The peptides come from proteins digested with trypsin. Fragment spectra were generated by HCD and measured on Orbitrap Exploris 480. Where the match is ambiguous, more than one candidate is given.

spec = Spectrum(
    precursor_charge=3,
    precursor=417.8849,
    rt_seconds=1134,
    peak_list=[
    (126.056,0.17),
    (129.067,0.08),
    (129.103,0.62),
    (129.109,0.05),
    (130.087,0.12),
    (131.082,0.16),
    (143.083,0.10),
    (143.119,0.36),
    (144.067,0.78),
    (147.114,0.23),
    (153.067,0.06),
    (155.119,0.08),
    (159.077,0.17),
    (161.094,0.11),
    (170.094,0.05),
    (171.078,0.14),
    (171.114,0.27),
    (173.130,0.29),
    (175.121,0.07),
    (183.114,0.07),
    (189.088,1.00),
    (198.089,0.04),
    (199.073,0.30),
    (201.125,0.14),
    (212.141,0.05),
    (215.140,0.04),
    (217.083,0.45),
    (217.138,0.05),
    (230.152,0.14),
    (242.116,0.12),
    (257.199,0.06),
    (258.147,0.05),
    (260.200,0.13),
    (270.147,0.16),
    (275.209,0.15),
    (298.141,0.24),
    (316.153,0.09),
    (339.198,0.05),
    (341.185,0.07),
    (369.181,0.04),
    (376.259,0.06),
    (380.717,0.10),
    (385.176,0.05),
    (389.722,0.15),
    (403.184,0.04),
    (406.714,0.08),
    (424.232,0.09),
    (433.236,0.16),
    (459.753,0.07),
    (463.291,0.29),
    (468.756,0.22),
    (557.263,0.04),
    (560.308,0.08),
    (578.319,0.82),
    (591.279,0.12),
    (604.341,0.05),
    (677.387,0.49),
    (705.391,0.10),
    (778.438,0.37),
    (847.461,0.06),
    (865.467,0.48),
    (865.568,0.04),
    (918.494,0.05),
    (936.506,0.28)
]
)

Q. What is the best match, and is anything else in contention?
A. DTVASTVDSTKK
Certainty: 99%

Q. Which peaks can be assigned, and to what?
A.
129.103 y(1)-H2O
130.087 y(1)-NH3
131.082 internal-AS-CO
143.119 internal-VA-CO
147.114 y(1)
159.077 internal-AS
171.114 internal-VA
173.130 internal-TV-CO
183.114 internal-TV-H2O
189.088 a(2)
199.073 b(2)-H2O
201.125 internal-TV
212.141 internal-TK-H2O
217.083 b(2)
230.152 internal-TK
257.199 y(2)-H2O
258.147 internal-VAS
275.209 y(2)
298.141 b(3)-H2O
316.153 b(3)
339.198 y(6)++
369.181 b(4)-H2O
376.259 y(3)
380.717 y(7)-H2O++
389.722 y(7)++
403.184 internal-STVD
424.232 y(8)-H2O++
433.236 y(8)++
459.753 y(9)-H2O++
463.291 y(4)
468.756 y(9)++
557.263 b(6)-H2O
560.308 y(5)-H2O
578.319 y(5)
677.387 y(6)
778.438 y(7)
847.461 y(8)-H2O
865.467 y(8)
918.494 y(9)-H2O
936.506 y(9)

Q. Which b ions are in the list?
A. b2 and b3.